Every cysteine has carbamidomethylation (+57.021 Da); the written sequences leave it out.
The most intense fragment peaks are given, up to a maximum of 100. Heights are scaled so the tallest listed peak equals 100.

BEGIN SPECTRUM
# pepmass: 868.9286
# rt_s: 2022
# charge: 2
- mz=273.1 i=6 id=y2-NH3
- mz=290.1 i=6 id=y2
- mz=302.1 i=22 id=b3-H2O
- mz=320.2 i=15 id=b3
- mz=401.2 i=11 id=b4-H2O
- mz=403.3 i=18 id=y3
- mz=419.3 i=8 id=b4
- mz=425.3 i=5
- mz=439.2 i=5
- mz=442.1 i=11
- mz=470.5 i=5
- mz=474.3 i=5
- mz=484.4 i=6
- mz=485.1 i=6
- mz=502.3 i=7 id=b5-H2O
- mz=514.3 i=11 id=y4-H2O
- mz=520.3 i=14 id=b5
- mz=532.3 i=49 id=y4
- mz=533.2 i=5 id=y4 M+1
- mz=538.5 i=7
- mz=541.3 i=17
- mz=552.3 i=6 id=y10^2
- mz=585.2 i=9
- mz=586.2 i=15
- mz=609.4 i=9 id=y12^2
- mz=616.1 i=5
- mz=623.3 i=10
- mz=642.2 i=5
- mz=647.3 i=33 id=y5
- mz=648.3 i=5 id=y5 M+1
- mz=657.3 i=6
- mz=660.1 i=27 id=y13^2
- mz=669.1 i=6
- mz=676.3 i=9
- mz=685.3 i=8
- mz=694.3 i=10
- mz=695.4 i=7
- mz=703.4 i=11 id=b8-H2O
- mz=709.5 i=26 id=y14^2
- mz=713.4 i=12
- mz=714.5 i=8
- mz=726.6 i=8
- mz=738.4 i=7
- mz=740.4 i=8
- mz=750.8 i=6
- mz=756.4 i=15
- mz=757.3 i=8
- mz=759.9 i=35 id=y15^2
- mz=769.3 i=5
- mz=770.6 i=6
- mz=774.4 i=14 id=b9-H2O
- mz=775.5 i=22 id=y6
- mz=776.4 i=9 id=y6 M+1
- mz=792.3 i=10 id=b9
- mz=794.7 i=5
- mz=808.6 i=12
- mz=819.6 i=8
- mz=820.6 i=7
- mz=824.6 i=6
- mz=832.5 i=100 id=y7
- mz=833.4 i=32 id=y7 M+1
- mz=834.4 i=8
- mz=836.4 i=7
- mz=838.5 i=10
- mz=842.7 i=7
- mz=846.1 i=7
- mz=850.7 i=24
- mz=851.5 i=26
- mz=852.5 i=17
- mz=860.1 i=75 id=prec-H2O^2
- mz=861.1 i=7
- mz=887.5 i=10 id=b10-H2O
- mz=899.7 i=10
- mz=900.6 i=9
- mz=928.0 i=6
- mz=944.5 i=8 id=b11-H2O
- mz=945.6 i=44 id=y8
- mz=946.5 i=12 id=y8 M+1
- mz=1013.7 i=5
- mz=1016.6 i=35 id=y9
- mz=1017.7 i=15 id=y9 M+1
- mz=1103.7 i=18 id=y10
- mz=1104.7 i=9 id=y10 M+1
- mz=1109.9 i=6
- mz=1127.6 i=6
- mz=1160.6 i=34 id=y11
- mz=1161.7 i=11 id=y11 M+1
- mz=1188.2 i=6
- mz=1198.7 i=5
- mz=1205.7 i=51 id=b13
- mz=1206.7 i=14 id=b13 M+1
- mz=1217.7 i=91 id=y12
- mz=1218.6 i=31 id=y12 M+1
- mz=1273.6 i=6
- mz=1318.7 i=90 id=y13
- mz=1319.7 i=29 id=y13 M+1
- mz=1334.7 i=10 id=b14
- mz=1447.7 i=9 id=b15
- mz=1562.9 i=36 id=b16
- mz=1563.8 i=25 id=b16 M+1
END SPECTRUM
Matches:
1) SMTVTGGSALGKDEIDR | confident, 99%
Molecular formula: C70H121N21O28S
Monoisotopic mass: 1735.8411 Da
Mass error: +0.9 ppm
Bonds covered: 15 of 16
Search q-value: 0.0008
Taxon: Cutibacterium granulosum

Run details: Sample origin: Cutibacterium granulosum DSM 20700. The proteins were cleaved with trypsin. Spectra were recorded on Orbitrap Fusion Lumos using CID fragmentation. The fragment scans are low resolution (about ±0.5 m/z).